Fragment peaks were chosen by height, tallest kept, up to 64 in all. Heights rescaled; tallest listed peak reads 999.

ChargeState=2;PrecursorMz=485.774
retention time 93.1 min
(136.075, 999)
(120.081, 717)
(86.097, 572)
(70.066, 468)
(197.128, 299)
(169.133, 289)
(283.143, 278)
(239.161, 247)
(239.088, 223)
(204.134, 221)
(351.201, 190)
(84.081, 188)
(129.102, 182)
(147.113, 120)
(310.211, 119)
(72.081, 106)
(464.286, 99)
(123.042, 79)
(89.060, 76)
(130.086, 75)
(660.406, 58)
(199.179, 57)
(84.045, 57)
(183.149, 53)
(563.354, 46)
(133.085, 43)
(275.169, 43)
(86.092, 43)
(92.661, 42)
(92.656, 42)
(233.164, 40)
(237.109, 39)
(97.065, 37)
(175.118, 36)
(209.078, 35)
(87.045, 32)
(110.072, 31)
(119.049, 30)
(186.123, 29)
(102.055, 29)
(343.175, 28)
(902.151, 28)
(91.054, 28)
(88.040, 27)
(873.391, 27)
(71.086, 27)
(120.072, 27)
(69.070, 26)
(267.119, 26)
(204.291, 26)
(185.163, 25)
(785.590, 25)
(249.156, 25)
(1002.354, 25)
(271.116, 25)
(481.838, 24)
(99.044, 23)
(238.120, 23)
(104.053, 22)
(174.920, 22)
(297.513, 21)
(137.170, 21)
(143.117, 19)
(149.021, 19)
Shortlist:
1. YFPVIFGK (very high, 99%)
Mods: none; Elemental formula: C51H71N9O10; Theoretical neutral mass: 969.5324 Da; Cleavages seen: 6 of 7; Protein: Melanoma-associated antigen 9 (MAGEA9, P43362); Location: 145-152; Neutral mass: 969.533 Da; Order not fixed by the main ion series: Y1-F2
Fragment ions: y1 (147.113), y2 (204.134), y3 (351.201), y4 (464.286), y5 (563.354), y6 (660.406), y1-H2O (129.102), y1-NH3 (130.086), y2-H2O (186.123), a2 (283.143), internal-PV-CO (169.133), internal-PV (197.128), internal-PVI (310.211), P immonium (70.066), V immonium (72.081), K-NH3 immonium (84.081), L/I immonium (86.097), F immonium (120.081), Y immonium (136.075)

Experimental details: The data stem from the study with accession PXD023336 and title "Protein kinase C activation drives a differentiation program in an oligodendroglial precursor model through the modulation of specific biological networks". Sample: Homo sapiens. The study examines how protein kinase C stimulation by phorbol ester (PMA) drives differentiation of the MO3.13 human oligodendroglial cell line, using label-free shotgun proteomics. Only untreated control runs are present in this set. The sample: strain: MO3.13 oligodendroglial cell line; material: cells; treatment: untreated control; medium: DMEM high glucose with 10% FBS. Protease: trypsin. The spectra come from Q Exactive, and fragmentation was by HCD.